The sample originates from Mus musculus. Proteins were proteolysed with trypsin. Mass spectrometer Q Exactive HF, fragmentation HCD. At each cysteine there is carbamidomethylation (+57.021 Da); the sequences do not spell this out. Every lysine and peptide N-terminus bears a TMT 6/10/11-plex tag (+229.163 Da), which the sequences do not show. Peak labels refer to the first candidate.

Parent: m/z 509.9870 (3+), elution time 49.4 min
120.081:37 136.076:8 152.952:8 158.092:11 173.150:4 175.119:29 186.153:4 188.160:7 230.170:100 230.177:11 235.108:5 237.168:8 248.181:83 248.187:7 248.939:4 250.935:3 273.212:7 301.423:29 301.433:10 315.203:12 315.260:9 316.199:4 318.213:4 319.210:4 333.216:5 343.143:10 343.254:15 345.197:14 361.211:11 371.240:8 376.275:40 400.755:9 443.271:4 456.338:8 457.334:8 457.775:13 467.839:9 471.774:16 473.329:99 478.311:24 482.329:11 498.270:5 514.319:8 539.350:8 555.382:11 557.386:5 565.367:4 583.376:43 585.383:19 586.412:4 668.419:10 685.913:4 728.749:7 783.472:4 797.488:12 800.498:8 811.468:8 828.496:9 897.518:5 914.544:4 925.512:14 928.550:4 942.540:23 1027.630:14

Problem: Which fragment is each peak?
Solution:
m/z 230.17: cleaved tag
m/z 237.17: y2²⁺
m/z 315.26: a1
m/z 343.14: int PMN
m/z 343.25: b1
m/z 376.28: y1
m/z 471.77: b6²⁺
m/z 473.33: y2
m/z 482.33: b2-NH3
m/z 583.38: b3-NH3
m/z 586.41: y3
m/z 800.50: a5
m/z 811.47: b5-NH3
m/z 828.50: b5
m/z 914.54: a6
m/z 925.51: b6-NH3
m/z 928.55: y6
m/z 942.54: b6

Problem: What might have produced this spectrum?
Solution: LRTPMNLPK, probability 99%

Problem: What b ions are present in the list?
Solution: b1, b5 and b6.

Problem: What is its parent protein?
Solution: Kelch-like protein 2 (Klhl2, Q8JZP3), residues 299 to 307.

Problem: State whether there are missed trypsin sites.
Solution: 1, C-terminal to R2.